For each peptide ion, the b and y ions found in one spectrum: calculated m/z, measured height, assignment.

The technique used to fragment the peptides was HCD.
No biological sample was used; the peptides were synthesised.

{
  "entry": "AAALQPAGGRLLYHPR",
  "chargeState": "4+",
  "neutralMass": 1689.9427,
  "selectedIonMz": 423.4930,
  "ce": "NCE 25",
  "data": [[143.081, 130, "b2"], [214.119, 60, "b3"], [272.172, 20, "y2"], [327.203, 20, "b4"], [409.231, 10, "y3"], [412.904, 260, "y11³⁺"], [455.590, 10, "y12³⁺"], [534.807, 90, "y9²⁺"], [570.325, 90, "y10²⁺"], [572.294, 10, "y4"], [618.852, 999, "y11²⁺"], [682.881, 140, "y12²⁺"], [739.423, 20, "y13²⁺"]]
}

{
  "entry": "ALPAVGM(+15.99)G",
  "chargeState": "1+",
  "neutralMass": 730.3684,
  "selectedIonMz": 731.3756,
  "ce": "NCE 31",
  "data": [[185.128, 40, "b2"], [223.075, 80, "y2"], [280.096, 100, "y3"], [282.181, 80, "b3"], [353.218, 180, "b4"], [379.165, 250, "y4"], [452.287, 50, "b5"], [509.308, 50, "b6"], [547.254, 999, "y6"]]
}

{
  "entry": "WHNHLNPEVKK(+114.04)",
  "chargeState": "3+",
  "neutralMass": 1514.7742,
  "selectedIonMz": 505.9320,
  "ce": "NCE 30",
  "data": [[288.127, 80, "b4²⁺"], [324.146, 220, "b2"], [344.669, 140, "b5²⁺"], [357.711, 769, "y5²⁺"], [389.251, 240, "y2"], [401.691, 490, "b6²⁺"], [414.732, 60, "y6²⁺"], [438.188, 40, "b3"], [450.217, 50, "b7²⁺"], [488.319, 290, "y3"], [514.738, 60, "b8²⁺"], [539.804, 50, "y8²⁺"], [564.273, 30, "b9²⁺"], [575.247, 350, "b4"], [596.825, 180, "y9²⁺"], [617.362, 150, "y4"], [665.355, 320, "y10²⁺"], [688.331, 110, "b5"], [714.414, 999, "y5"], [802.374, 200, "b6"], [828.457, 220, "y6"], [941.541, 30, "y7"], [1078.600, 30, "y8"]]
}

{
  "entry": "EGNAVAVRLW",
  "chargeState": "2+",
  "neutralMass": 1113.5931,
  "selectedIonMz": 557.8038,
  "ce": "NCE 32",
  "data": [[187.071, 20, "b2"], [205.097, 60, "y1"], [301.114, 140, "b3"], [318.181, 30, "y2"], [372.151, 100, "b4"], [474.282, 120, "y3"], [573.351, 210, "y4"], [644.388, 999, "y5"], [743.456, 470, "y6"], [797.426, 20, "b8"], [814.493, 160, "y7"], [910.510, 10, "b9"], [928.536, 30, "y8"], [985.558, 20, "y9"]]
}

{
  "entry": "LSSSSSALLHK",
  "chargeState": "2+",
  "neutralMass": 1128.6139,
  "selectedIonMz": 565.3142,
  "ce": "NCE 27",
  "data": [[147.113, 97, "y1"], [201.123, 483, "b2"], [284.172, 193, "y2"], [375.187, 32, "b4"], [397.256, 97, "y3"], [421.740, 32, "y8²⁺"], [465.256, 612, "y9²⁺"], [508.772, 580, "y10²⁺"], [510.340, 64, "y4"], [581.377, 97, "y5"], [668.409, 226, "y6"], [733.373, 32, "b8"], [755.441, 354, "y7"], [842.473, 354, "y8"], [929.505, 999, "y9"], [983.516, 97, "b10"], [1016.537, 419, "y10"]]
}

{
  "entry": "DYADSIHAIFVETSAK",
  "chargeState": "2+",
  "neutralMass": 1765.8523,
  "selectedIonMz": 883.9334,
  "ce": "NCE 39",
  "data": [[147.113, 669, "y1"], [218.150, 529, "y2"], [279.098, 999, "b2"], [305.182, 539, "y3"], [350.135, 380, "b3"], [406.230, 539, "y4"], [465.162, 130, "b4"], [535.272, 240, "y5"], [552.194, 290, "b5"], [634.341, 210, "y6"], [665.278, 40, "b6"], [709.370, 40, "y13²⁺"], [781.409, 320, "y7"], [802.337, 509, "b7"], [873.374, 539, "b8"], [894.493, 240, "y8"], [965.530, 230, "y9"], [986.458, 300, "b9"], [1102.589, 120, "y10"], [1133.526, 270, "b10"]]
}

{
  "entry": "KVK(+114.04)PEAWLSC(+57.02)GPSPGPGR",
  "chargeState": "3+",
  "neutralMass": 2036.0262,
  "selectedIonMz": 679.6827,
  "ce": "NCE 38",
  "data": [[175.119, 150, "y1"], [242.137, 160, "y5²⁺"], [329.193, 130, "y3"], [386.215, 110, "y4"], [470.309, 300, "b3"], [483.267, 829, "y5"], [570.299, 150, "y6"], [667.352, 769, "y7"], [696.404, 70, "b5"], [724.374, 859, "y8"], [767.441, 270, "b6"], [884.404, 390, "y9"], [903.454, 50, "b16²⁺"], [953.520, 320, "b7"], [971.436, 999, "y10"], [1066.604, 80, "b8"], [1084.520, 140, "y11"]]
}

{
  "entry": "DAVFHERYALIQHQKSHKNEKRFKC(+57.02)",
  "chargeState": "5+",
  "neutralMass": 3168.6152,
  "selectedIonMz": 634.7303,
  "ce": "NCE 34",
  "data": [[179.048, 999, "y1"], [187.071, 599, "b2"], [286.140, 210, "b3"], [307.143, 70, "y2"], [369.708, 90, "y5²⁺"], [428.209, 30, "b7²⁺"], [434.229, 20, "y6²⁺"], [445.231, 80, "y10³⁺"], [491.250, 70, "y7²⁺"], [545.259, 120, "b9²⁺"], [555.298, 150, "y8²⁺"], [570.267, 420, "b5"], [576.302, 130, "y13³⁺"], [601.801, 100, "b10²⁺"], [610.313, 70, "y4"], [612.988, 30, "b15³⁺"], [618.988, 30, "y14³⁺"], [623.827, 80, "y9²⁺"], [656.683, 50, "y15³⁺"], [658.343, 50, "b11²⁺"], [667.343, 190, "y10²⁺"], [694.378, 40, "y16³⁺"], [722.373, 709, "b12²⁺"], [730.384, 40, "b18³⁺"], [731.391, 210, "y11²⁺"], [738.408, 160, "y5"], [795.420, 120, "y12²⁺"], [863.950, 160, "y13²⁺"], [867.451, 110, "y6"], [927.979, 60, "y14²⁺"], [981.493, 210, "y7"], [1109.588, 60, "y8"]]
}

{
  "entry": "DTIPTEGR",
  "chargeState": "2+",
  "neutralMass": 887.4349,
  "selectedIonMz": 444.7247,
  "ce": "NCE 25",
  "data": [[217.082, 110, "b2"], [232.140, 20, "y2"], [280.145, 280, "y5²⁺"], [330.166, 20, "b3"], [336.687, 60, "y6²⁺"], [462.231, 30, "y4"], [559.283, 999, "y5"], [672.367, 50, "y6"]]
}

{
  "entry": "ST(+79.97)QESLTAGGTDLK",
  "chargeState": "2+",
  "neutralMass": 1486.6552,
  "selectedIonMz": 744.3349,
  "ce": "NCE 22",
  "data": [[147.113, 160, "y1"], [260.197, 150, "y2"], [269.053, 50, "b2"], [375.224, 140, "y3"], [476.271, 70, "y4"], [526.154, 270, "b4"], [533.293, 100, "y5"], [590.314, 579, "y6"], [613.187, 80, "b5"], [661.352, 579, "y7"], [726.271, 130, "b6"], [762.399, 999, "y8"], [827.318, 100, "b7"], [875.483, 330, "y9"], [898.355, 70, "b8"], [962.515, 729, "y10"], [1091.558, 350, "y11"], [1113.446, 70, "b11"], [1219.616, 120, "y12"], [1228.473, 90, "b12"]]
}

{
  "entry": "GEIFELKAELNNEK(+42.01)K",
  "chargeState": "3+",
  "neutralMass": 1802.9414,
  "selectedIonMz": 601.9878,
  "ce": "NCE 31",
  "data": [[147.113, 200, "y1"], [187.071, 400, "b2"], [300.155, 160, "b3"], [317.218, 250, "y2"], [446.261, 40, "y3"], [558.306, 280, "y9²⁺"], [560.304, 130, "y4"], [614.848, 300, "y10²⁺"], [674.347, 160, "y5"], [679.370, 200, "y11²⁺"], [752.904, 999, "y12²⁺"], [787.431, 140, "y6"], [809.446, 290, "y13²⁺"], [916.473, 190, "y7"], [987.511, 490, "y8"], [1017.525, 40, "b9"], [1115.605, 130, "y9"], [1228.690, 40, "y10"]]
}

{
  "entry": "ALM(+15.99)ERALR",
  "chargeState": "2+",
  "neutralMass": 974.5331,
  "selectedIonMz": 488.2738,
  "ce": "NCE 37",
  "data": [[175.119, 999, "y1"], [185.128, 454, "b2"], [258.174, 454, "y4²⁺"], [288.203, 91, "y2"], [322.696, 272, "y5²⁺"], [359.240, 182, "y3"]]
}

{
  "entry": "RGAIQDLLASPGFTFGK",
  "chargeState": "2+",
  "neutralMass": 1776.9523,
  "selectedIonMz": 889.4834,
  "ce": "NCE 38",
  "data": [[147.113, 220, "y1"], [204.134, 799, "y2"], [214.130, 10, "b2"], [285.167, 10, "b3"], [351.203, 549, "y3"], [398.251, 70, "b4"], [434.256, 110, "b8²⁺"], [452.250, 330, "y4"], [469.775, 40, "b9²⁺"], [513.291, 40, "b10²⁺"], [526.310, 100, "b5"], [590.328, 30, "b12²⁺"], [599.319, 90, "y5"], [641.337, 999, "b6"], [656.340, 60, "y6"], [753.393, 300, "y7"], [754.421, 450, "b7"], [840.425, 50, "y8"], [867.505, 360, "b8"], [938.542, 440, "b9"], [1025.574, 669, "b10"], [1179.648, 250, "b12"], [1326.716, 100, "b13"], [1427.764, 60, "b14"], [1574.833, 10, "b15"]]
}

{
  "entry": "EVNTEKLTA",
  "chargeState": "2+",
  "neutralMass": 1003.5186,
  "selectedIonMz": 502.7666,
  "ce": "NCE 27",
  "data": [[191.103, 659, "y2"], [229.118, 430, "b2"], [304.187, 40, "y3"], [331.690, 20, "y6²⁺"], [343.161, 70, "b3"], [388.711, 80, "y7²⁺"], [432.282, 330, "y4"], [438.245, 20, "y8²⁺"], [444.209, 30, "b4"], [458.243, 30, "b8²⁺"], [561.324, 400, "y5"], [573.251, 30, "b5"], [662.372, 430, "y6"], [701.346, 40, "b6"], [776.415, 999, "y7"], [814.430, 190, "b7"], [875.483, 20, "y8"], [915.478, 50, "b8"]]
}